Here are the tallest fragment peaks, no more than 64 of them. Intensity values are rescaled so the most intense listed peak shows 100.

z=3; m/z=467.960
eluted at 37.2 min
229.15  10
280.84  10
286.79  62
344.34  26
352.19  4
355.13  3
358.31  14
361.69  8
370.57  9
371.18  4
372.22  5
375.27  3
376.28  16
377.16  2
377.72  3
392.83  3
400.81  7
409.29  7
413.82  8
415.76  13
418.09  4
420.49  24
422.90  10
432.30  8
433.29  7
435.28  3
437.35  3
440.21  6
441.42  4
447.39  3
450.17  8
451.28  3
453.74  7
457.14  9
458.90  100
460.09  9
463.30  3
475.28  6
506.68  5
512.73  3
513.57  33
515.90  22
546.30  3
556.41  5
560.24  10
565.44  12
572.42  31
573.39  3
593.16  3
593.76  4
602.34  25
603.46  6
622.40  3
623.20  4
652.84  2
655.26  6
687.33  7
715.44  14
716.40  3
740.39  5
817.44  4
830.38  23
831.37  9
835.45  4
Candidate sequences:
- [TMT6plex]-AMAVIDPVK[TMT6plex], probability 99%
Formula: C58[13C]8H114N12[15N]2O16S
Monoisotopic mass: 1400.8467 Da
Intensity explained: 45%
Cleavages seen: 6 of 8
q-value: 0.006
From protein: Glutamine--tRNA ligase (glnS, Q8X9H8)
Neutral mass: 1400.858 Da
Stretches of unproven order: A1-M2, P7-V8
Fragment assignments:
* 286.79 = y3²⁺
* 344.34 = y4²⁺
* 358.31 = y1-H2O or b5²⁺
* 376.28 = y1
* 377.16 = y1 M+1
* 400.81 = y5²⁺
* 415.76 = b6²⁺
* 432.30 = b2
* 450.17 = y6²⁺
* 513.57 = b8²⁺
* 572.42 = y3
* 573.39 = y3 M+1
* 602.34 = b4
* 603.46 = b4 M+1
* 687.33 = y4
* 715.44 = b5
* 716.40 = b5 M+1
* 830.38 = b6
* 831.37 = b6 M+1

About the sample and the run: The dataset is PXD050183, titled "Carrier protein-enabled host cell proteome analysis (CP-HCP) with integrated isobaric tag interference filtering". Organism(s): Escherichia coli. Sample details: strain: DH5-alpha; material: cell lysate digest; medium: LB broth. Proteolytic enzyme: trypsin. Instrument: Orbitrap Fusion; fragmentation: CID. Fragment masses are of low resolution, good to about 0.5 m/z.